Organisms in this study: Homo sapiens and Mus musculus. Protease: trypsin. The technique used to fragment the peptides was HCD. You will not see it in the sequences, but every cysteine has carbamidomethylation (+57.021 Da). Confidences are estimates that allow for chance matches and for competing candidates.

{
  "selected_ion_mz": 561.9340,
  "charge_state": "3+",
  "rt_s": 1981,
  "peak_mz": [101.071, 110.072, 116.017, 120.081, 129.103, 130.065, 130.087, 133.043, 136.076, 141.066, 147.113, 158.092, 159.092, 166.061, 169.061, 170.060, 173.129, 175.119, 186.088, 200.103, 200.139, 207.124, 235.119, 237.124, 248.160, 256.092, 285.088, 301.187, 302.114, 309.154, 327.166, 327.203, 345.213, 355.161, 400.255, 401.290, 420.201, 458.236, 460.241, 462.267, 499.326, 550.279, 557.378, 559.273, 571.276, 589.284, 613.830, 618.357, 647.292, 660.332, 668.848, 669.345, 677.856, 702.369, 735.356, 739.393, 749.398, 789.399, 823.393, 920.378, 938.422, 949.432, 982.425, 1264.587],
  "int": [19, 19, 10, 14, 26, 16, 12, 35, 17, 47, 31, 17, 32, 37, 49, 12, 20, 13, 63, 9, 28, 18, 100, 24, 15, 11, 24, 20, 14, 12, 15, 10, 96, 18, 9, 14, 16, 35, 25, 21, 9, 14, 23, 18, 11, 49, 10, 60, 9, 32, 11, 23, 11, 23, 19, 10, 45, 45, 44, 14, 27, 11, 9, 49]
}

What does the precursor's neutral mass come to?
By the relation M = (m/z − 1.00728) × 3, M is 1682.780 Da.

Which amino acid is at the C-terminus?
That is lysine (K).

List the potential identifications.
1. ANPHPFACSIEDPTK (prob. 99%)

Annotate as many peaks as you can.
imm. H at 110.072; imm. F at 120.081; y1-18 at 129.103; y1-17 at 130.087; imm. C(cam) at 133.043; y1 at 147.113; a2 at 158.092; b2-17 at 169.061; b2 at 186.088; y2 at 248.160; y3-18 at 327.203; y3 at 345.213; b4 at 420.201; y4 at 460.241; internal-PHPFA at 550.279; y5-18 at 571.276; y5 at 589.284; b6-17 at 647.292; y6 at 702.369; b7 at 735.356; y7 at 789.399; y8 at 949.432; b9 at 982.425; y11 at 1264.587

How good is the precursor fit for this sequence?
The calculated m/z equals 561.9314; accordingly, the error equals +4.7 ppm.

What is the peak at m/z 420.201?
The peak at m/z 420.201 is assigned to b4, which represents the first 4 residues (ANPH), charge 1+.

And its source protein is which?
Sorting nexin-33 (Snx33, Q4VAA7, Mus musculus), residues 225 to 239.

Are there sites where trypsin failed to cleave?
None.